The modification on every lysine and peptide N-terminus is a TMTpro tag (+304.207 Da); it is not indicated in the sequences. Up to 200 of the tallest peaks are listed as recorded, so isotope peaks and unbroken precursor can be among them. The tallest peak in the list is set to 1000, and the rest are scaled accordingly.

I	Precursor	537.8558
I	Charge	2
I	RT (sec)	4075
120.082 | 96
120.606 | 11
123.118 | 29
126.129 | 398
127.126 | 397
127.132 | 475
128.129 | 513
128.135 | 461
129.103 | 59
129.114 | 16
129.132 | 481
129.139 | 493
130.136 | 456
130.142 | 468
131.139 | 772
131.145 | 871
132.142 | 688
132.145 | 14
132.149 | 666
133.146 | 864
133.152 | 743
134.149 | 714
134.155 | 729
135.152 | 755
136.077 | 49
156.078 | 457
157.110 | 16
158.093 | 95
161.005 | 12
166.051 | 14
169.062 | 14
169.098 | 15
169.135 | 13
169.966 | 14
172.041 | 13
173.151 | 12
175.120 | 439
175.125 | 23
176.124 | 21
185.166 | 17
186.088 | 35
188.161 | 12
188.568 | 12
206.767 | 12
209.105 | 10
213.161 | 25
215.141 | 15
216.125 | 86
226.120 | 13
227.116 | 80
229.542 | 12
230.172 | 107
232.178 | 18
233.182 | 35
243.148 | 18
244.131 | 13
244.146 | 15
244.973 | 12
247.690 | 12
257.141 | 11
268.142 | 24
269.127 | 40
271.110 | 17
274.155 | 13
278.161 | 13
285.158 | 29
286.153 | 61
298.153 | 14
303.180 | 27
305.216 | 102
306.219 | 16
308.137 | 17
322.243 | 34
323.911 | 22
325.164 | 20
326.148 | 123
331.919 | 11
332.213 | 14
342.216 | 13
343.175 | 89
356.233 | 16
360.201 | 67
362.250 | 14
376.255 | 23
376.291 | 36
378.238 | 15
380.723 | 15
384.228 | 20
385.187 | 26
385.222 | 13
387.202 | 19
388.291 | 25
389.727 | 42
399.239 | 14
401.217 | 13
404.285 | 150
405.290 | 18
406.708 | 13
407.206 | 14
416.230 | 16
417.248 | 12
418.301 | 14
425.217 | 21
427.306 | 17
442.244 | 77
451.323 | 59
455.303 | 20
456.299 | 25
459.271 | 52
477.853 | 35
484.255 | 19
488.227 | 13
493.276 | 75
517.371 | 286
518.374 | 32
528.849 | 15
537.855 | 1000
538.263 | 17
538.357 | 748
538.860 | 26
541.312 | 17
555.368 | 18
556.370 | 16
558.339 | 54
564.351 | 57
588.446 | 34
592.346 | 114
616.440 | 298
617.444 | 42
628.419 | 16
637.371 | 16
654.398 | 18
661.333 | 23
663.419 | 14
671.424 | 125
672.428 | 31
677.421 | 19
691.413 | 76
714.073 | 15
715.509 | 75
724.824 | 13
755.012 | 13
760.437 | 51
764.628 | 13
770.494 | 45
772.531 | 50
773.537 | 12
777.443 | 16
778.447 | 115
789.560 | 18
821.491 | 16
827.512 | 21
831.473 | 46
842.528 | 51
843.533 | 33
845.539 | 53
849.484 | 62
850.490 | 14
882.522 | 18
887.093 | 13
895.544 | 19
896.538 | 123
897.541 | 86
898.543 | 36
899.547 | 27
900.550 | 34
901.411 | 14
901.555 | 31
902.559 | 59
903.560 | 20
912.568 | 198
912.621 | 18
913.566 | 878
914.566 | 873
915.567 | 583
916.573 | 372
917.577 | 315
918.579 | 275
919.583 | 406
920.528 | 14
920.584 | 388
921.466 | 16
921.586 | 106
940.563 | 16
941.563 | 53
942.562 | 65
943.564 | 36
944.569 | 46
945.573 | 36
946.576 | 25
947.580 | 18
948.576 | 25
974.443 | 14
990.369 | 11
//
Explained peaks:
m/z 175.120: y1 +R
m/z 303.180: y2 +Q
m/z 360.201: y3 +G
m/z 459.271: y4 +V
m/z 558.339: y5 +V
m/z 671.424: y6 +L
m/z 404.285: b1 +V
m/z 517.371: b2 +L
m/z 616.440: b3 +V
m/z 715.509: b4 +V
m/z 772.531: b5 +G
m/z 157.110: y1-H2O
m/z 158.093: y1-NH3
m/z 286.153: y2-NH3
m/z 343.175: y3-NH3
m/z 442.244: y4-NH3
m/z 541.312: y5-NH3
m/z 654.398: y6-NH3
m/z 376.291: a1
m/z 588.446: a3
m/z 528.849: p-H2O++
m/z 537.855: p++
m/z 285.158: int VGQ
m/z 384.228: int VVGQ
m/z 129.114: R immonium
m/z 305.216: whole tag
m/z 126.129: tag reporter
m/z 127.126: tag reporter
m/z 127.132: tag reporter
m/z 128.129: tag reporter
m/z 128.135: tag reporter
m/z 129.132: tag reporter
m/z 129.139: tag reporter
m/z 130.136: tag reporter
m/z 130.142: tag reporter
m/z 131.139: tag reporter
m/z 131.145: tag reporter
m/z 132.142: tag reporter
m/z 132.145: tag reporter
m/z 132.149: tag reporter
m/z 133.146: tag reporter
m/z 133.152: tag reporter
m/z 134.149: tag reporter
m/z 134.155: tag reporter
m/z 135.152: tag reporter
m/z 176.124: y1 iso1
m/z 306.219: whole tag iso1
m/z 405.290: b1 iso1
m/z 518.374: b2 iso1
m/z 538.357: p++ iso1
m/z 538.860: p++ iso2
m/z 617.444: b3 iso1
m/z 672.428: y6 iso1
m/z 773.537: b5 iso1
Candidates: {"VLVVGQR": "confident"}
PTMs: only the fixed ones; Elemental formula: C42[13C]7H88N12[15N]2O12; Monoisotopic mass: 1073.6882 Da; Share of listed intensity explained: 64%; Bond coverage: 6 of 6; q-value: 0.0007; Source protein: CAP-Gly domain-containing linker protein 4 (Clip4, Q8CI96); Location: 490-496; Organism: Mus musculus; Measured neutral mass: 1073.697 Da; Residues the ladder does not order: none

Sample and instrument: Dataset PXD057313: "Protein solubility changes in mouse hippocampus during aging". The specimen is from Mus musculus. Recorded for this sample: run type: fraction series; material: hippocampus; fraction: 8. Protease for the digest: trypsin. Note that the data were acquired on Orbitrap Exploris 480 with HCD fragmentation.